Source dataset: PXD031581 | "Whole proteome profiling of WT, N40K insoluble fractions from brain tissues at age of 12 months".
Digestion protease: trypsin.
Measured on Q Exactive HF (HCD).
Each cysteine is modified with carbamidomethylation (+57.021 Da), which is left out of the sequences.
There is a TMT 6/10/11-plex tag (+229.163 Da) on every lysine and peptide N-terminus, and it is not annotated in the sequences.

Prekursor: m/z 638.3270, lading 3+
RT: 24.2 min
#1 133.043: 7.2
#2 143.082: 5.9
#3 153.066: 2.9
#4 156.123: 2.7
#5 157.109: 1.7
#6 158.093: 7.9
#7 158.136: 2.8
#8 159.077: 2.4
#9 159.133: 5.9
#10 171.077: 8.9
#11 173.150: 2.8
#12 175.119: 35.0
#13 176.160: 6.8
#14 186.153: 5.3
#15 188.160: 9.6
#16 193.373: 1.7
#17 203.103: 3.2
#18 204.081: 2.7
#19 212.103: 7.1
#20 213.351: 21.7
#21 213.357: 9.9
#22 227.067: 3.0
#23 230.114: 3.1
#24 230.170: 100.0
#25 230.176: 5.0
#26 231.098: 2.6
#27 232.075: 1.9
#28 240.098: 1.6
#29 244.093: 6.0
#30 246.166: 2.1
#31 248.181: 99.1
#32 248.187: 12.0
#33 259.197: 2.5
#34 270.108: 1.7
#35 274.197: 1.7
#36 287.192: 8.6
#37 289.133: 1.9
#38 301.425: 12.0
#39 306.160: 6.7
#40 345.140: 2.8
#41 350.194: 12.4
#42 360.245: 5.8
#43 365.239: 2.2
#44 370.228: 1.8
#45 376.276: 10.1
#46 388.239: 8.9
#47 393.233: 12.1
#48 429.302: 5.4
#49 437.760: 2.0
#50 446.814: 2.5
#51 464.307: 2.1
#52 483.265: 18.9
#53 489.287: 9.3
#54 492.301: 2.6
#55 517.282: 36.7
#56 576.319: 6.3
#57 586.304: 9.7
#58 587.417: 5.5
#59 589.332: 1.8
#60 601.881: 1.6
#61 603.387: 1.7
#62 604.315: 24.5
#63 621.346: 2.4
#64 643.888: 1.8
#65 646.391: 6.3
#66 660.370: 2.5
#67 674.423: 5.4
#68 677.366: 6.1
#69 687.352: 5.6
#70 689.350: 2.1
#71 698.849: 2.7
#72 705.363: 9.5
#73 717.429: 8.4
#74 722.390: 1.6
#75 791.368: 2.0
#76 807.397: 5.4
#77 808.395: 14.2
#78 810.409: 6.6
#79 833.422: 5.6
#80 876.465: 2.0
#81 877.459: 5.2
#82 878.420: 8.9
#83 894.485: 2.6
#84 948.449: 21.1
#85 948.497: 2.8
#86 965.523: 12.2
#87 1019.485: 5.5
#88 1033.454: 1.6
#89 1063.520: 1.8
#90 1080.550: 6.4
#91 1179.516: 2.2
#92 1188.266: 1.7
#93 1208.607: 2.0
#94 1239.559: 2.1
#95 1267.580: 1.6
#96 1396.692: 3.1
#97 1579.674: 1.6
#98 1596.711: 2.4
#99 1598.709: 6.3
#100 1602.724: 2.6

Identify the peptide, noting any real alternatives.
GTESTQDACAKMR
How sure: high

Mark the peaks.
imm. C(cam) (133.043), y1-18 (157.109), y1-17 (158.093), y1 (175.119), cleaved tag (230.170), a1 (259.197), b1 (287.192), y2-17 (289.133), y2 (306.160), TQD internal (345.140), a2 (360.245), b2-18 (370.228), b2 (388.239), y6^2 (483.265), a3 (489.287), b3 (517.282), a4 (576.319), b4-18 (586.304), CAK internal (589.332), b4 (604.315), y3-17 (646.391), ACAK internal (660.370), a5 (677.366), b5-18 (687.352), y10^2 (698.849), b5 (705.363), y4-17 (717.429), b6 (833.422), y5-17 (877.459), y5 (894.485), b7 (948.449), y6-17 (948.497), y6 (965.523), b8 (1019.485), y7-17 (1063.520), y7 (1080.550), b9 (1179.516), y8 (1208.607), y10 (1396.692)

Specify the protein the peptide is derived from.
Ankyrin repeat and SAM domain-containing protein 1A (Anks1a, P59672), residues 973 to 985; it is shared, with other genes numbering 3.